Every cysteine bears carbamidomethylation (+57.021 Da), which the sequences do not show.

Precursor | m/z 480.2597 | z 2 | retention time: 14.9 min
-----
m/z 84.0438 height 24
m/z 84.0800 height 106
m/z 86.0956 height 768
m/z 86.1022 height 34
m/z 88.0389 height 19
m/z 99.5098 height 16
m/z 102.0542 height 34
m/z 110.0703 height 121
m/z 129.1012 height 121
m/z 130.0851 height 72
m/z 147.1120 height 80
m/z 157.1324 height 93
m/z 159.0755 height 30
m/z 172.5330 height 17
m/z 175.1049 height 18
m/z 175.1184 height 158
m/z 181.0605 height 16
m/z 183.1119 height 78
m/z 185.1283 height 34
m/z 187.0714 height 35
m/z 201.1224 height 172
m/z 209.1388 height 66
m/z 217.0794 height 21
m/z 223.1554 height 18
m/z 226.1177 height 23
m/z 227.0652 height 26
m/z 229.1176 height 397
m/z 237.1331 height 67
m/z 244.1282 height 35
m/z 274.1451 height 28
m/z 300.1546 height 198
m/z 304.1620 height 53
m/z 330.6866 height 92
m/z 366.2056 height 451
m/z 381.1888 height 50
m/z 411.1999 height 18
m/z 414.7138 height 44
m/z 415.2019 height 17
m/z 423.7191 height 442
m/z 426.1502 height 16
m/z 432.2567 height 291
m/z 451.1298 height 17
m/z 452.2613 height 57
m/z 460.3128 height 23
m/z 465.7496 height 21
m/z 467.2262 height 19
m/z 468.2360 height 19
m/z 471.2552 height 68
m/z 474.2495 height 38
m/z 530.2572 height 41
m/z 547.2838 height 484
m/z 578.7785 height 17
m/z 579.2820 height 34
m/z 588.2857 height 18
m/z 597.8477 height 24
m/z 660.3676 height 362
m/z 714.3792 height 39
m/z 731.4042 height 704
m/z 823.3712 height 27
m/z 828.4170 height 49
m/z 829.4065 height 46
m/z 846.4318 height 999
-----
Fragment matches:
- 175.12: y1
- 304.16: y2
- 432.26: y3
- 547.28: y4
- 274.15: y4^2
- 660.37: y5
- 330.69: y5^2
- 731.40: y6
- 366.21: y6^2
- 846.43: y7
- 423.72: y7^2
- 229.12: b2
- 300.15: b3
- 530.26: y4-17
- 714.38: y6-17
- 828.42: y7-18
- 829.41: y7-17
- 414.71: y7-18^2
- 415.20: y7-17^2
- 201.12: a2
- 471.26: p-18^2
- 157.13: internal AL-28
- 159.08: internal DA-28
- 185.13: internal AL
- 187.07: internal DA
- 244.13: internal DK
- 84.04: immonium E-18
- 84.08: immonium K-17
- 86.10: immonium L/I
- 88.04: immonium D
- 102.05: immonium E
What it could be:
  IDALDKER (99%)
PTMs: none | Calculated monoisotopic mass: 958.5084 Da | Intensity explained: 84% | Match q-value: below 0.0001 | Species: Toxoplasma gondii | Neutral mass: 958.505 Da

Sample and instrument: Sample source (organism): Toxoplasma gondii ME49. The sample: strain: ME49; extract: in-gel tryptic digest. The proteins were cleaved with trypsin. Instrument | Orbitrap Eclipse.